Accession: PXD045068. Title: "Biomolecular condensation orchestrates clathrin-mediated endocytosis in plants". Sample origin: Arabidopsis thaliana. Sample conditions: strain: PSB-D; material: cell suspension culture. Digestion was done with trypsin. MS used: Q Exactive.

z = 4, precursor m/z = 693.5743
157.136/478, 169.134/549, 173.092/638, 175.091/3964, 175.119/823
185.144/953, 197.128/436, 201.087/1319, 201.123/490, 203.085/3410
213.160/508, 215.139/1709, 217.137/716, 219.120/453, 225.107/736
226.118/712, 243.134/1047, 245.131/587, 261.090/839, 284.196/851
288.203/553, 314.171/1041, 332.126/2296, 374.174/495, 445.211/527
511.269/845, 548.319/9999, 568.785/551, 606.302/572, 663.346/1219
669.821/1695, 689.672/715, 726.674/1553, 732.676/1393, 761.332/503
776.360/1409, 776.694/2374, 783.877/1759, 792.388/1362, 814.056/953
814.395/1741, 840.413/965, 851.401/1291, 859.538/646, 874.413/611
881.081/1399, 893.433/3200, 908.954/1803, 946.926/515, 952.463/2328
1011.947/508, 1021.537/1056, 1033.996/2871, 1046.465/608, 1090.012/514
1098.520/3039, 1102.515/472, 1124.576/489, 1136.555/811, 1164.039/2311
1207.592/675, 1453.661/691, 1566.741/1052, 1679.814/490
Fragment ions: y1 at 175.119; y2 at 288.203; y4 at 548.319; y5 at 663.346; y6 at 792.388; y7 at 893.433; y8 at 1021.537; y8^2 at 511.269; y9 at 1136.555; y9^2 at 568.785; y10 at 1207.592; y11^2 at 669.821; y12 at 1453.661; y13 at 1566.741; y13^2 at 783.877; y14 at 1679.814; y14^2 at 840.413; y15^2 at 908.954; y15^3 at 606.302; y16^2 at 952.463; y17^2 at 1033.996; y17^3 at 689.672; y18^2 at 1098.520; y18^3 at 732.676; y19^2 at 1164.039; y19^3 at 776.360; y20^3 at 814.056; b2 at 203.085; b3 at 332.126; b4 at 445.211; y18-NH3^2 at 1090.012; b18-NH3^2 at 1046.465; a2 at 175.091; internal AE-CO at 173.092; internal AE at 201.087; internal EL-CO at 215.139; internal LM-CO at 217.137; internal EL at 243.134; internal LM at 245.131; internal ME at 261.090; internal AEL at 314.171; internal ELM at 374.174; y19^3 13C at 776.694; y20^3 13C at 814.395
Shortlist:
  MAELMEYSHLLDMADKTEDPYLR	99%
Mods: none
Precursor error: +1.0 ppm
Backbone bonds with an ion: 20 of 22
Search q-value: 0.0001
Precursor neutral mass: 2770.268 Da